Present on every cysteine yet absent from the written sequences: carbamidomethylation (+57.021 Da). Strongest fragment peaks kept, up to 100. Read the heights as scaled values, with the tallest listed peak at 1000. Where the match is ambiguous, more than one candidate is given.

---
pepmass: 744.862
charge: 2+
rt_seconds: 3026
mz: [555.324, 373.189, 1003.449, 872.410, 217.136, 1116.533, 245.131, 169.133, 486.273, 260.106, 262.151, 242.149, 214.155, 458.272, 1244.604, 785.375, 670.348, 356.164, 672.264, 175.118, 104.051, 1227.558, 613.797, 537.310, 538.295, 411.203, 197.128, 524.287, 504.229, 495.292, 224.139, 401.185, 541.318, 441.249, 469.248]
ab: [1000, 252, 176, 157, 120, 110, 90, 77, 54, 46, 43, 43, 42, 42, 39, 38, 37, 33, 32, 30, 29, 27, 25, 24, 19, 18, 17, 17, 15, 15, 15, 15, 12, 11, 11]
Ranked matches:
1) LMQLMSDDPPVSR 0.99
Elemental formula: C62H105N17O21S2 | Calculated monoisotopic mass: 1487.7112 Da | Share of listed intensity explained: 93% | Cleavages seen: 10 of 12 | Source protein: Uncharacterized protein (SMACR_03336, A0A8S8ZG01) | Stretches of unproven order: L1-M2, P10-V11
Peak annotations:
y1 175.118
y2 262.151
y4 458.272
y5 555.324
y6 670.348
y7 785.375
y8 872.410
y9 1003.449
y10 1116.533
b2 245.131
b3 373.189
b4 486.273
y4-NH3 441.249
y5-H2O 537.310
y5-NH3 538.295
y11-H2O 2+ 613.797
b3-NH3 356.164
b4-NH3 469.248
a2 217.136
PV-CO internal 169.133
PV internal 197.128
QL-CO internal 214.155
QL internal 242.149
MQ internal 260.106
MQLM internal 504.229
imm(M) 104.051

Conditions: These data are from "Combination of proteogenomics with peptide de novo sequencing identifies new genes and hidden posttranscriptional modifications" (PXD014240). The sample derives from Sordaria macrospora. Digestion: trypsin.